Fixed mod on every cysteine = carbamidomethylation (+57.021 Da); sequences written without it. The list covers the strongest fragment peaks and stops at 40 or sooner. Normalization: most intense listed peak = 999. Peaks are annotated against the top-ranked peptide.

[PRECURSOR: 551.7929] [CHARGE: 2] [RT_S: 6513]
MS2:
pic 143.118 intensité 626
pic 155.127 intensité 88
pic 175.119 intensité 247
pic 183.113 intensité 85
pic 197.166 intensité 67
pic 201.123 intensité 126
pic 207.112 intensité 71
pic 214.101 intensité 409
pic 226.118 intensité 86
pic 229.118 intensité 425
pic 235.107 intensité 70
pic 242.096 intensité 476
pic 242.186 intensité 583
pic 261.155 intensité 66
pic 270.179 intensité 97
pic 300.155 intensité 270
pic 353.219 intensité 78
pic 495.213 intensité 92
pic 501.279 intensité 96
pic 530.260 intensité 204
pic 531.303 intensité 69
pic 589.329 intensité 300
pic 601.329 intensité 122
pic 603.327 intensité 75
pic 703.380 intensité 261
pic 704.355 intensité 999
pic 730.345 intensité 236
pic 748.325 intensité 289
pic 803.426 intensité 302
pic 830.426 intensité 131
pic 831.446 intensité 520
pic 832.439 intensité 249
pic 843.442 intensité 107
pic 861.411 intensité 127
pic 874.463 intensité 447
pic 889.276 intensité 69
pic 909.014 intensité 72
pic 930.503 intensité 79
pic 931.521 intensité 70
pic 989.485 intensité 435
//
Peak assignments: y1 +R 175.119, y5 589.329, y6 +N[Deamidated] 704.355, y7 +V 803.426, y8 +A 874.463, y9 +D 989.485, b2 +ID 229.118, b3 +A 300.155, a2 201.123
First choice: IDAVN[Deamidated]AETIR (0.99)
Modifications: deamidation on N5; Formula: C46H79N13O18; Calculated monoisotopic mass: 1101.5666 Da; Explained intensity: 39%; Backbone bonds with an ion: 6 of 9; Organism: Homo sapiens; Neutral mass: 1101.571 Da

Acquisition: The biological source of the sample is Homo sapiens. Sample details: strain: U2OS; material: whole cell lysate; method: SILAC (light vs heavy arginine), Q Exactive Top10 DDA. Protease used: trypsin. Fragmentation: HCD.